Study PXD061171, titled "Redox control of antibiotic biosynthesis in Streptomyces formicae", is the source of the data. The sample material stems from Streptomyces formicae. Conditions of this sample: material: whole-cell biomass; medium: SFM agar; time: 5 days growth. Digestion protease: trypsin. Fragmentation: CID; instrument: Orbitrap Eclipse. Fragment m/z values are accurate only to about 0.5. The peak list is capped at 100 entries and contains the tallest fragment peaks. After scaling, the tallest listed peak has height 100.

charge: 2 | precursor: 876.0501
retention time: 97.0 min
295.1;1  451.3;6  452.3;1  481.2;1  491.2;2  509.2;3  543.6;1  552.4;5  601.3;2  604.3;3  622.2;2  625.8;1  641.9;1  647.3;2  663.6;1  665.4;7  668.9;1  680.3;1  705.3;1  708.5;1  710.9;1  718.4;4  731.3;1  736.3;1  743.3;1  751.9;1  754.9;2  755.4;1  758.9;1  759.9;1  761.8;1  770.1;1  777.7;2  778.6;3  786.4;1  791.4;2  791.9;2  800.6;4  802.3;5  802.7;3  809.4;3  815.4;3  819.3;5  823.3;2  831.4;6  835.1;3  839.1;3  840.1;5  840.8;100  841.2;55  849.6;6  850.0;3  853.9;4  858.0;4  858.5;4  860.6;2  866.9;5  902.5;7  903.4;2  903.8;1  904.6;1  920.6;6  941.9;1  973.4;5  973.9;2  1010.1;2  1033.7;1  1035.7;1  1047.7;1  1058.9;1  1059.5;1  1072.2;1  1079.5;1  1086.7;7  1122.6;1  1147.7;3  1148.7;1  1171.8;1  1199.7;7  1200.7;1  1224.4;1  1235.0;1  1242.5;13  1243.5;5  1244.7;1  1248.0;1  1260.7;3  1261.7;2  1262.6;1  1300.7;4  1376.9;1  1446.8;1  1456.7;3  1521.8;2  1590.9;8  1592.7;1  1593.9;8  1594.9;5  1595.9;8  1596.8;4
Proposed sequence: (+304.21)-GELNIAALLTK(+304.21) (confidence 0.99)
Calculated monoisotopic mass: 1750.0850 Da | Backbone bonds with an ion: 9 of 10 | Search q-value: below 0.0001 | Protein: Quinone oxidoreductase (KY5_4126, A0A291QCE0) | Residues: 245-255 | Protein's organism: Streptomyces formicae | Precursor neutral mass: 1750.086 Da | Stretches of unproven order: G1-E2
Ion assignments: y1 at 451.3 | y1 isotope at 452.3 | b2 at 491.2 | y2 at 552.4 | b3 at 604.3 | y3 at 665.4 | b4 at 718.4 | y4 at 778.6 | b5 at 831.4 | y5 at 849.6 | precursor-H2O++ at 866.9 | b6 at 902.5 | b6 isotope at 903.4 | y6 at 920.6 | b7 at 973.4 | b8 at 1086.7 | y8 at 1147.7 | y8 isotope at 1148.7 | b9 at 1199.7 | b9 isotope at 1200.7 | y9 at 1260.7 | y9 isotope at 1261.7 | b10 at 1300.7